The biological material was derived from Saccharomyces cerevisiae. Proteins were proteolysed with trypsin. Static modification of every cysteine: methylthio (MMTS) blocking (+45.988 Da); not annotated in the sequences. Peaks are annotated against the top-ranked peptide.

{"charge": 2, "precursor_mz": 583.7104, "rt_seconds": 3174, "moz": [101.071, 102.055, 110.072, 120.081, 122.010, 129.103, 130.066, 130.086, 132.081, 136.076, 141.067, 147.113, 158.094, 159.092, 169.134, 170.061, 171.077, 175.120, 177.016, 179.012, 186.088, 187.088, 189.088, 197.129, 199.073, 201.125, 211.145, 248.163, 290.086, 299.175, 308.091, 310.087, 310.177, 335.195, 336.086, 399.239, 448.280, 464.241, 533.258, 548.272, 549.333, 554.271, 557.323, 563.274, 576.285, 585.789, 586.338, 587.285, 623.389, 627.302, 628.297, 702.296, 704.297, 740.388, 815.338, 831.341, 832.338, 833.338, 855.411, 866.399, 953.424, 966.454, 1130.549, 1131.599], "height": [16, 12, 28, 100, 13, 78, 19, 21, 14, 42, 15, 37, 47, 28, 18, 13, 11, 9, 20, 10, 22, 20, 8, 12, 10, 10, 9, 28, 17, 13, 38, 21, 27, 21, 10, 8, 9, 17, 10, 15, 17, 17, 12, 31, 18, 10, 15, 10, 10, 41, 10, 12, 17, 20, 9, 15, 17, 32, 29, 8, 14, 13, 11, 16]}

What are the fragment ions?
147.11 is y1 | 310.18 is y2 | 702.30 is y6 | 831.34 is y7 | 336.09 is b2 | 129.10 is y1-H2O | 130.09 is y1-NH3 | 122.01 is a1 | 308.09 is a2 | 102.06 is imm E | 136.08 is imm Y | 159.09 is imm W

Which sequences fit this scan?
CWECGSVYK
ID confidence: confident, 99%